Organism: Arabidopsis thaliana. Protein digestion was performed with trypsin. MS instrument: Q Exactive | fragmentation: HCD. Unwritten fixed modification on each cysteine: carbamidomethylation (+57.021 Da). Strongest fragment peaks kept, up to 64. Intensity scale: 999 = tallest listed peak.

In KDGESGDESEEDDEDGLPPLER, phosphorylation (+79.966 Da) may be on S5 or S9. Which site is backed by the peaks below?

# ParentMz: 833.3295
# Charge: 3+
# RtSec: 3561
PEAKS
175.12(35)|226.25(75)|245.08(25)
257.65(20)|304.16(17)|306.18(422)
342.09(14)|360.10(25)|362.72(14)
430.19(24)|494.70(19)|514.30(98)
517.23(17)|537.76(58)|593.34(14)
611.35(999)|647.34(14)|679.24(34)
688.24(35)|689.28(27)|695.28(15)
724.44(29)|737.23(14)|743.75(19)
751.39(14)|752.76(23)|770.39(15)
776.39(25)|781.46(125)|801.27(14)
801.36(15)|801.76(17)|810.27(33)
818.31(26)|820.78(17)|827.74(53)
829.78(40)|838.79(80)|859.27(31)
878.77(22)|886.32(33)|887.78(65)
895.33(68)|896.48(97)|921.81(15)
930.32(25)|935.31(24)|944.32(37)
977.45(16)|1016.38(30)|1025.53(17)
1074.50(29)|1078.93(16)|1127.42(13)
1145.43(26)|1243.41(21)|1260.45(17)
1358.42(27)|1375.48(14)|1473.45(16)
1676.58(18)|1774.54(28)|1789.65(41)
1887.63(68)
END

Supporting ion data: b5 at 517.23, b7 at 689.28 and b8 at 818.31. Fit: S9, not S5. The peptide is KDGESGDES[Phospho]EEDDEDGLPPLER; the site is S9.

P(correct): 99%
Assigned peaks:
| m/z | ion |
|---|---|
| 175.12 | y1 |
| 304.16 | y2 |
| 514.30 | y4 |
| 257.65 | y4 2+ |
| 611.35 | y5 |
| 306.18 | y5 2+ |
| 724.44 | y6 |
| 362.72 | y6 2+ |
| 781.46 | y7 |
| 896.48 | y8 |
| 1025.53 | y9 |
| 430.19 | b4 |
| 517.23 | b5 |
| 689.28 | b7 |
| 818.31 | b8 |
| 1358.42 | b12 |
| 1473.45 | b13 |
| 737.23 | b13 2+ |
| 801.76 | b14 2+ |
| 859.27 | b15 2+ |
| 1774.54 | b16 |
| 887.78 | b16 2+ |
| 1887.63 | b17 |
| 944.32 | b17 2+ |
| 593.34 | y5-H2O |
| 1078.93 | y20-H3PO4 2+ |
| 1016.38 | b10-H3PO4 |
| 1145.43 | b11-H3PO4 |
| 1260.45 | b12-H3PO4 |
| 1375.48 | b13-H3PO4 |
| 688.24 | b13-H3PO4 2+ |
| 752.76 | b14-H3PO4 2+ |
| 810.27 | b15-H3PO4 2+ |
| 1676.58 | b16-H3PO4 |
| 838.79 | b16-H3PO4 2+ |
| 878.77 | b16-H2O 2+ |
| 1789.65 | b17-H3PO4 |
| 895.33 | b17-H3PO4 2+ |
| 935.31 | b17-H2O 2+ |
| 245.08 | internal-DE |
| 342.09 | internal-EDD-H2O |
| 360.10 | internal-EDD |